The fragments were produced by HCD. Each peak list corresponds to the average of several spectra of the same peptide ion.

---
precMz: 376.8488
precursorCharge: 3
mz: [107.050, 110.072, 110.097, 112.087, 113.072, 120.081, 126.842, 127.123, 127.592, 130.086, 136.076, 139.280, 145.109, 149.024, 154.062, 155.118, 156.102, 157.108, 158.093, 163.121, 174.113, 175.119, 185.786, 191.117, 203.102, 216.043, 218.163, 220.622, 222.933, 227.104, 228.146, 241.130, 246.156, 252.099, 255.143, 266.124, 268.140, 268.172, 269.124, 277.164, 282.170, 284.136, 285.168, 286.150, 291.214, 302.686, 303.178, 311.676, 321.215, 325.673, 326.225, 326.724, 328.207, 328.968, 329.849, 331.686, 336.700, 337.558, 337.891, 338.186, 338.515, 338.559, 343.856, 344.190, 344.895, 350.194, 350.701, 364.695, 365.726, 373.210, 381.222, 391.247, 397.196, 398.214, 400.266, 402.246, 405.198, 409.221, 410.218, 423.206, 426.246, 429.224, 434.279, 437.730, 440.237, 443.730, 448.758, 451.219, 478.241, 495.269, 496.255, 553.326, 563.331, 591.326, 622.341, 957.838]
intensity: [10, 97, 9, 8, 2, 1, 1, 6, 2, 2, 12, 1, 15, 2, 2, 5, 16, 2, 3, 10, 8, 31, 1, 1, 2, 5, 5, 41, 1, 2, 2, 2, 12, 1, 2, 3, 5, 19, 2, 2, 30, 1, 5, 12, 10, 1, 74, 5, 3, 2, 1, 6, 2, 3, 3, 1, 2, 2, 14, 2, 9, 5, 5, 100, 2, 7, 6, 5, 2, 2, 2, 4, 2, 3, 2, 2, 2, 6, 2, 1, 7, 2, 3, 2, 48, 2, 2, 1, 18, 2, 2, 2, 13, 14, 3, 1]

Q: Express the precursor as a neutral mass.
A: Take the m/z, subtract 1.00728, multiply what remains by 3, and you get 1127.525 Da.

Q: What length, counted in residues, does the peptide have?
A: Residue count: 7.

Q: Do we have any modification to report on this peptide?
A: Yes, it is modified: an iTRAQ 4-plex tag on the N-terminus and phosphorylation on S3.

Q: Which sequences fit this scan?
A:
- [+144.1021]-TYS[+79.9663]LHQR (near certain, 99%)

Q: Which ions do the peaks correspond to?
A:
175.119 y1
303.178 y2
440.237 y3
220.622 y3++
553.326 y4
277.164 y4++
246.156 b1
409.221 b2
157.108 y1-H2O
158.093 y1-NH3
285.168 y2-H2O
286.150 y2-NH3
423.206 y3-NH3
622.341 y5-H3PO4
311.676 y5-H3PO4++
478.241 b3-H3PO4
591.326 b4-H3PO4
364.695 b5-H3PO4++
218.163 a1
381.222 a2
344.190 parent-H3PO4+++
266.124 internal HQ
110.072 H immonium
112.087 R-NH3 immonium
136.076 Y immonium
145.109 tag ion
410.218 b2 isotope

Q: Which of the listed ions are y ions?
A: y1, y2, y3 and y4.